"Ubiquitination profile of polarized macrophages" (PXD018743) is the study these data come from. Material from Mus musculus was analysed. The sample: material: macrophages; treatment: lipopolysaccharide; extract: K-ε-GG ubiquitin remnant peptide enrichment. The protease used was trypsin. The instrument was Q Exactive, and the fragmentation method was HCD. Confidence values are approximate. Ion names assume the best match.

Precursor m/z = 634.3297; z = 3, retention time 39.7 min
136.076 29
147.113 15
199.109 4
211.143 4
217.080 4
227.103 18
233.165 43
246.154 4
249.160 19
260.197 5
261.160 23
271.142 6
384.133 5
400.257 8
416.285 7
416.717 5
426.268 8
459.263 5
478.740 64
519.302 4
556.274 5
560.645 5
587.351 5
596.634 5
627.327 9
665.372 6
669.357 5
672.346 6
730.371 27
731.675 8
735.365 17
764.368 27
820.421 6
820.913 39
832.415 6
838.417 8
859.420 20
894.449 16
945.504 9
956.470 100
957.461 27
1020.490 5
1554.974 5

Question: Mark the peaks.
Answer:
- 147.113: y1 +K
- 400.257: y4 +GPV
- 730.371: y7 +SNE
- 859.420: y8 +E
- 956.470: y9 +P
- 478.740: y9^2
- 519.302: b3 +YLK[GG]
- 735.365: b5 +SE
- 832.415: b6 +P
- 416.717: b6^2
- 945.504: b7 +I
- 249.160: a2
- 199.109: internal EP-CO
- 211.143: internal PI
- 217.080: internal SE
- 227.103: internal EP
- 556.274: internal K[GG]SEP
- 136.076: Imm-Y

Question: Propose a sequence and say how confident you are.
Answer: YLK[GG]SEPIPESNEGPVK
Conf.: 0.90
Lower-ranked matches: -

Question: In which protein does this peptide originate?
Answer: Protein disulfide-isomerase A3 (Pdia3, P27773), residues 364 to 379.

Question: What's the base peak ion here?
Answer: m/z 956.470 corresponds to y9, i.e. the last 9 residues (PESNEGPVK), charge 1+.

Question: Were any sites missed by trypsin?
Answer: It has none.